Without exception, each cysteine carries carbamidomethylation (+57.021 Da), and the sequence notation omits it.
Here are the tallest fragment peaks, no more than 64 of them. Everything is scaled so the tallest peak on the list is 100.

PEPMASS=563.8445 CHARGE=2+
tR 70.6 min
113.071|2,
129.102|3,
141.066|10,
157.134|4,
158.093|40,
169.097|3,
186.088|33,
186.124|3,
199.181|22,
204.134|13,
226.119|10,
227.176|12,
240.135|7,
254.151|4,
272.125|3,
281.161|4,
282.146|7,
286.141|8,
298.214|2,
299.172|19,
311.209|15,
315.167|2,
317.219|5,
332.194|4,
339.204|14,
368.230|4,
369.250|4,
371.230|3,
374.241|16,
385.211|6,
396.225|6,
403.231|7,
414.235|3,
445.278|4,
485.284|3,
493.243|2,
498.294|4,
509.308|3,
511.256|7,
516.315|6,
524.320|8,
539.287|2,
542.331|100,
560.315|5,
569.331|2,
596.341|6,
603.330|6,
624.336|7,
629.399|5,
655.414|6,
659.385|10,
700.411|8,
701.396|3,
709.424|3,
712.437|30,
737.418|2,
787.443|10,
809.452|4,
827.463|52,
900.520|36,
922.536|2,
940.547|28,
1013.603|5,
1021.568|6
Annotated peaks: 204.134 y2 +GK, 332.194 y3 +Q, 403.231 y4 +A, 516.315 y5 +L, 629.399 y6 +I, 900.520 y9 +AEA, 1013.603 y10 +I, 227.176 b2 +II, 298.214 b3 +A, 498.294 b5 +EA, 129.102 y1-H2O, 186.124 y2-H2O, 315.167 y3-NH3, 199.181 a2
Possible sequences:
- IIAEAILAQGK [0.99]
Monoisotopic mass: 1125.6758 Da; Matched intensity: 18%; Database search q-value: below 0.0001; Residues whose order the peaks leave open: E4-A5, G10-K11

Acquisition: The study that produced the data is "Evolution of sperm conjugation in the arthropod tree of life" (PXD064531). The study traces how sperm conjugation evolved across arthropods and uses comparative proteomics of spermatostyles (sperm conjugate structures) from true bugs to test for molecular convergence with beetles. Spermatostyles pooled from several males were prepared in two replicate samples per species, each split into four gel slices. Sample conditions: organism: Cuerna striata; material: spermatostyles (pooled from several males); extract: SDS-PAGE gel slice, in-gel tryptic digest; fraction: gel slice 3. Proteolytic enzyme: trypsin. These spectra were measured on Orbitrap Fusion Lumos.